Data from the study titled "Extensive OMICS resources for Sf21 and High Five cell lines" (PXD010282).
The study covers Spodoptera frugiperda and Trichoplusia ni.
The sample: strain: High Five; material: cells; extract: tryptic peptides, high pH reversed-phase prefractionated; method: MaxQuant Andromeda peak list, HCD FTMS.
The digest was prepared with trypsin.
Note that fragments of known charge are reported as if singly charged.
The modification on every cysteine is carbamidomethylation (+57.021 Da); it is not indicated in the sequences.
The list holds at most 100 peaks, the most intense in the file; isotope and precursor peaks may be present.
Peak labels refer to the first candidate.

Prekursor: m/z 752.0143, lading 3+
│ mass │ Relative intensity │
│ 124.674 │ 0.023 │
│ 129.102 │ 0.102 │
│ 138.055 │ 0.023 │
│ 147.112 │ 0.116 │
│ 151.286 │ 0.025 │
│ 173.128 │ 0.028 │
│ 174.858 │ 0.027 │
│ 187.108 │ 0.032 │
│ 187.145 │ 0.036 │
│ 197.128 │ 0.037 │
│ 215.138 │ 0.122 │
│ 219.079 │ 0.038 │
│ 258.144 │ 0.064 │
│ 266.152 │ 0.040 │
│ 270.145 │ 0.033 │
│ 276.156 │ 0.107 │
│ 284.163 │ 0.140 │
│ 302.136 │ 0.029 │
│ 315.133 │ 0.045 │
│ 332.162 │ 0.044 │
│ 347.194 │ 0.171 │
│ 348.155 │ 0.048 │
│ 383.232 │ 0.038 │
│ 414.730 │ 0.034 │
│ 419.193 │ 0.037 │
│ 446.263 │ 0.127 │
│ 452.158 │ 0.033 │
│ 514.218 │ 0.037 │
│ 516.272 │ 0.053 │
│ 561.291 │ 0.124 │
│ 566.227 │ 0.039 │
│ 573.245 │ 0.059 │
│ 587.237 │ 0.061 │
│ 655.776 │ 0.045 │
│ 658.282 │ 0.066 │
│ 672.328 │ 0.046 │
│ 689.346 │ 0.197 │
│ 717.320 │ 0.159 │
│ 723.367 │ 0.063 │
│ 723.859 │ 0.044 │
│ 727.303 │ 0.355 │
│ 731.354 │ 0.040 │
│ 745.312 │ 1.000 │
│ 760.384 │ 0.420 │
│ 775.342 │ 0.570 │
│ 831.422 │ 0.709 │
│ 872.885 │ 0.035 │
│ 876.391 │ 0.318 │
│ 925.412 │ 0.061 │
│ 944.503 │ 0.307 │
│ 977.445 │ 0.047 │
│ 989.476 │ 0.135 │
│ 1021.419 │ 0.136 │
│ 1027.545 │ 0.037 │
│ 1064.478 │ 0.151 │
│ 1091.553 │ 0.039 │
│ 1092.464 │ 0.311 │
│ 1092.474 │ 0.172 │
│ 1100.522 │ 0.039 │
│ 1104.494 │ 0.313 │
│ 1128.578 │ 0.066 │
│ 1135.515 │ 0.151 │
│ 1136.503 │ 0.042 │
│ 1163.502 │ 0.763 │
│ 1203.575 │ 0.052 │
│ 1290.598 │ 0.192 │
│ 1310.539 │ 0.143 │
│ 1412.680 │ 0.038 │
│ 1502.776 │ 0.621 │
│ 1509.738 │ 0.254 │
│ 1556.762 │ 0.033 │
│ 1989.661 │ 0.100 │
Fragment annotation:
* 147.112 = y1
* 276.156 = y2
* 347.194 = y3
* 446.263 = y4
* 561.291 = y5
* 689.346 = y6
* 760.384 = y7
* 831.422 = y8
* 944.503 = y9
* 1091.553 = y10
* 1509.738 = y14
* 587.237 = b5
* 658.282 = b6
* 745.312 = b7
* 1021.419 = b9
* 1092.464 = b10
* 1163.502 = b11
* 1310.539 = b12
* 655.776 = b12++
* 129.102 = y1-H2O
* 258.144 = y2-H2O
* 672.328 = y6-NH3
* 1027.545 = y10-CH4SO
* 727.303 = b7-H2O
* 573.245 = b11-H2O++
* 717.320 = a7
* 219.079 = int(AM(+15.99))
* 315.133 = int(AQD)
* 332.162 = int(AM(+15.99)L)
* 348.155 = int(P(+15.99)YA)
* 419.193 = int(P(+15.99)YAA)
* 566.227 = int(P(+15.99)YAAM(+15.99))
Peptide matches:
  ADRDEASP(+15.99)YAAM(+15.99)LAAQDVAEK (confidence 65%)
Measured neutral mass: 2253.021 Da